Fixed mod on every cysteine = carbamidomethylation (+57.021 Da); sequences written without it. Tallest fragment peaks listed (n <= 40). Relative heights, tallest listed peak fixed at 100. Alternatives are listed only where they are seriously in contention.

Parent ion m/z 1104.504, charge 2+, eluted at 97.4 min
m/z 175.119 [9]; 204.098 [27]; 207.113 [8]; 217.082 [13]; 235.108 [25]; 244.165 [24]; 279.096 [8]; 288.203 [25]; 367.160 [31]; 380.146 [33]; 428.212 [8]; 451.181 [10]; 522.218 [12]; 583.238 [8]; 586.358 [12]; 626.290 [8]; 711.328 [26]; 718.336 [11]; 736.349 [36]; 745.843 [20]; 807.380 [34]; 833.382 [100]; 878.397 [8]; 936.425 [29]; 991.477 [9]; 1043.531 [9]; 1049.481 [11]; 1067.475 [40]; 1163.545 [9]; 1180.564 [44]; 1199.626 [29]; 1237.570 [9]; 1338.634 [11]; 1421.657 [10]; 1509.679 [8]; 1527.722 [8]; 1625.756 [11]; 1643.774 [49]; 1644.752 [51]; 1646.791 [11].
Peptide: KDYDTIAEMLGTTSVSEYAN
Posterior probability: 0.99
Matched intensity: 55%; Bond coverage: 11 of 19; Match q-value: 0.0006; Termini: one end was not made by the enzyme
Fragment assignments:
m/z 175.119 [9] n/a; 204.098 [27] y2; 207.113 [8] YA-CO internal; 217.082 [13] DT internal; 235.108 [25] YA internal; 244.165 [24] n/a; 279.096 [8] DY internal; 288.203 [25] n/a; 367.160 [31] y3; 380.146 [33] YDT internal; 428.212 [8] n/a; 451.181 [10] SEYA internal; 522.218 [12] b4; 583.238 [8] y5; 586.358 [12] n/a; 626.290 [8] n/a; 711.328 [26] b13-H2O^2; 718.336 [11] b6-H2O; 736.349 [36] b6; 745.843 [20] n/a; 807.380 [34] b7; 833.382 [100] n/a; 878.397 [8] n/a; 936.425 [29] b8; 991.477 [9] n/a; 1043.531 [9] n/a; 1049.481 [11] b9-H2O; 1067.475 [40] b9; 1163.545 [9] b10-NH3; 1180.564 [44] b10; 1199.626 [29] n/a; 1237.570 [9] b11; 1338.634 [11] b12; 1421.657 [10] b13-H2O; 1509.679 [8] b14-NH3; 1527.722 [8] n/a; 1625.756 [11] b15; 1643.774 [49] n/a; 1644.752 [51] n/a; 1646.791 [11] n/a.

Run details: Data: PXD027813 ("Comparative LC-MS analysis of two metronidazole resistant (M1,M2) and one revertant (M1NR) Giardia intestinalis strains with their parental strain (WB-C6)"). Species sampled: Giardia lamblia ATCC 50803. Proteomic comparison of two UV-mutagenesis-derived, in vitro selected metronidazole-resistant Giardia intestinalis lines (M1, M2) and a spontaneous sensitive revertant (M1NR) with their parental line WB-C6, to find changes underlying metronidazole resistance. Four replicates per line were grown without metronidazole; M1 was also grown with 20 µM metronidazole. The sample: material: trophozoite cells; medium: TYI-S-33; strain: WB-C6; genotype: parental, metronidazole sensitive. Proteolytic enzyme: trypsin. Which instrument and fragmentation? Q Exactive Plus and HCD.